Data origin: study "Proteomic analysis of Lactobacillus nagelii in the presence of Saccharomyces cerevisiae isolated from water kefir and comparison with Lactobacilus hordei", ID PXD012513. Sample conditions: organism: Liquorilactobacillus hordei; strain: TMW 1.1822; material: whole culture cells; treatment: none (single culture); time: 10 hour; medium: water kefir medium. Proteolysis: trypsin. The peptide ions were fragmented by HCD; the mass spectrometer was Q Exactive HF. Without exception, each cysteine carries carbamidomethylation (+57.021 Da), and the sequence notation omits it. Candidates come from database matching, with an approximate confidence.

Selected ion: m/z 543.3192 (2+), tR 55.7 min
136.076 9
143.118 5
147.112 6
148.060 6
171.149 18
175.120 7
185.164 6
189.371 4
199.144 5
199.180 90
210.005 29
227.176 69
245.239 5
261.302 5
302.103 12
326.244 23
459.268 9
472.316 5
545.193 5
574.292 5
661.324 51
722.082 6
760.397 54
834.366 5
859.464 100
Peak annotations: 175.12 -> y1 +R | 459.27 -> y4 +NVA | 574.29 -> y5 +D | 661.32 -> y6 +S | 760.40 -> y7 +V | 859.46 -> y8 +V | 227.18 -> b2 +II | 326.24 -> b3 +V | 199.18 -> a2 | 171.15 -> int(VV-CO) | 199.14 -> int(VV)
Interpretation: IIVVSDNVAR [0.99]
PTMs: none
Chemical formula: C47H84N14O15
Mass error: -0.2 ppm
Bonds covered: 6 of 9
Organism: Liquorilactobacillus hordei
Observed mass: 1084.624 Da